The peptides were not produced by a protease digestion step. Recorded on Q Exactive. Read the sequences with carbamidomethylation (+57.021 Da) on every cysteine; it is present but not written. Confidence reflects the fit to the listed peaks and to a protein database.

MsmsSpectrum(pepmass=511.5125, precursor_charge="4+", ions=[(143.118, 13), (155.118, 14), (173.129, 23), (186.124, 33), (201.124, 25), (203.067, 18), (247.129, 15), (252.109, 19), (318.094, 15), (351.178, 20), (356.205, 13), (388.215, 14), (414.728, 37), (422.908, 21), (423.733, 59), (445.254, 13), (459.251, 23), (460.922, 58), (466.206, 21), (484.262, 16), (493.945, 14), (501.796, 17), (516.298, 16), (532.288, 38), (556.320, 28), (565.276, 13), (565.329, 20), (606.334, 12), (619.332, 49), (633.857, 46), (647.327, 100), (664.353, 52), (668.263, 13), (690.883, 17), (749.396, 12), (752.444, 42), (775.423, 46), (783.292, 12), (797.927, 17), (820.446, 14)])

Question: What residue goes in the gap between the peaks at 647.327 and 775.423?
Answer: Gap 128.096: lysine (K), residue mass 128.095.

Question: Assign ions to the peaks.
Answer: 203.067 is internal DS | 247.129 is y2+ | 252.109 is internal HN | 318.094 is internal DSD | 351.178 is internal VHN | 356.205 is b3+ | 388.215 is b7++ | 414.728 is b8-H2O++ | 422.908 is b12+++ | 423.733 is b8++ | 459.251 is b9++ | 460.922 is b13+++ | 466.206 is internal HNVD | 484.262 is b5+ | 493.945 is b14+++ | 532.288 is b15+++ | 556.320 is b11-H2O++ | 565.329 is b11++ | 619.332 is a6+ | 633.857 is b12++ | 647.327 is b6+ | 690.883 is b13++ | 775.423 is b7+ | 797.927 is b15++

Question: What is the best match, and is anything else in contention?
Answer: {"AQRAGYKAAIVHNVDSDDL": 0.99}

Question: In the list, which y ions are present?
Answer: y2.

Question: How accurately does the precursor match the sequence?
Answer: Theoretical m/z 511.5118; mass error +1.4 ppm.

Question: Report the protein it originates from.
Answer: E3 ubiquitin-protein ligase RNF13 (Rnf13, O54965, Mus musculus), residues 111 to 129.

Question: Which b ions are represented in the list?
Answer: b3, b5, b6, b7, b8, b9, b11, b12, b13, b14 and b15.